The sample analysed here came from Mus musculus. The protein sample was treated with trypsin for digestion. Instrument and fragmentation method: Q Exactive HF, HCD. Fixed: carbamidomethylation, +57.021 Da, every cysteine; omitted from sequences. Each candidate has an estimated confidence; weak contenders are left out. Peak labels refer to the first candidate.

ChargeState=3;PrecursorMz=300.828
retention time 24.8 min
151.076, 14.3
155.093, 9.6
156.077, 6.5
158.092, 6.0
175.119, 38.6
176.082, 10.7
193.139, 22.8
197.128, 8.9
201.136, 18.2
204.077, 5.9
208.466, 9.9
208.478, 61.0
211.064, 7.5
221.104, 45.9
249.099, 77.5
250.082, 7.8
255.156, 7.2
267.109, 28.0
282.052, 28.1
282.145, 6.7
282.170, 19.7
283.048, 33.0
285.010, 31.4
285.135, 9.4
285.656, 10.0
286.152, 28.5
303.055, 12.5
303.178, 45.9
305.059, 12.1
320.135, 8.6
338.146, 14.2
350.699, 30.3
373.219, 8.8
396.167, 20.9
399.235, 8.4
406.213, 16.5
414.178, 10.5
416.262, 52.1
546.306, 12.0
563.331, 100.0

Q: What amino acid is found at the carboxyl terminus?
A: Residue: arginine (R).

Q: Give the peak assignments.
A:
y4	563.331
int. EH-H2O	249.099
y3	416.262
y2	303.178
y1	175.119
y5(2+)	350.699
y2-NH3	286.152
int. EH	267.109
int. EHF-H2O	396.167
y4(2+)	282.170
y6-H2O(2+)	406.213
b3	338.146
y4-NH3	546.306
int. EHF	414.178
int. HF	285.135
b3-H2O	320.135
y3-NH3	399.235
y1-NH3	158.092

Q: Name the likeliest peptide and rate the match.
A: AEHFLQR
Conf.: very strong

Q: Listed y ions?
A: y1, y2, y3, y4 and y5.

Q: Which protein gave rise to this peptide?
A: Exostosin-like 2 (Extl2, Q9ES89), residues 287 to 293.

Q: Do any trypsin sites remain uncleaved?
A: No site was missed.

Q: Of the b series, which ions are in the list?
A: b3.